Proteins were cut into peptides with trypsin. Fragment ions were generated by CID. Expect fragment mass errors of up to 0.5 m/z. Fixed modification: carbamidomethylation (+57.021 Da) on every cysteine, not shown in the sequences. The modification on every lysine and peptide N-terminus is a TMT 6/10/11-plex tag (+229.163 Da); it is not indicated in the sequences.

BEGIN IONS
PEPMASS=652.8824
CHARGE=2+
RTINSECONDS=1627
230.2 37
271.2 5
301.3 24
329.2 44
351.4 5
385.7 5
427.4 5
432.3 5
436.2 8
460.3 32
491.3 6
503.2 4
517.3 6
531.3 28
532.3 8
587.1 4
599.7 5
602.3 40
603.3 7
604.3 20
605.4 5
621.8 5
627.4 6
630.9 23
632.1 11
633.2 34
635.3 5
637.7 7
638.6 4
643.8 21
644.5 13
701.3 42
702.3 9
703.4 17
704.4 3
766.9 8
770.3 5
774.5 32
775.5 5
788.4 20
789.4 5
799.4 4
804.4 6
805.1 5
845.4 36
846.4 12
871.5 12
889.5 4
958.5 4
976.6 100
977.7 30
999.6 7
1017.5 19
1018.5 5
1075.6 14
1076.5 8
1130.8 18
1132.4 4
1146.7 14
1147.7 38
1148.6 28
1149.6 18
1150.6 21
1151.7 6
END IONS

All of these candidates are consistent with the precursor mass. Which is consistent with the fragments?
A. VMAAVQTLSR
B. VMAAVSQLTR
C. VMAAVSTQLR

C, namely VMAAVSTQLR. Match counts for b and y ions: 11 for A, 13 for B and 15 for C.

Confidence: 0.99
Ion assignments:
271.2,y_2-NH3
301.3,a_1
329.2,b_1
432.3,a_2
460.3,b_2
517.3,y_4
531.3,b_3
532.3,b_3+i
602.3,b_4
603.3,b_4+i
604.3,y_5
605.4,y_5+i
643.8,precursor-H2O^2
701.3,b_5
702.3,b_5+i
703.4,y_6
704.4,y_6+i
774.5,y_7
775.5,y_7+i
788.4,b_6
789.4,b_6+i
845.4,y_8
846.4,y_8+i
871.5,b_7-H2O
889.5,b_7
958.5,y_9-H2O
976.6,y_9
977.7,y_9+i
999.6,b_8-H2O
1017.5,b_8
1018.5,b_8+i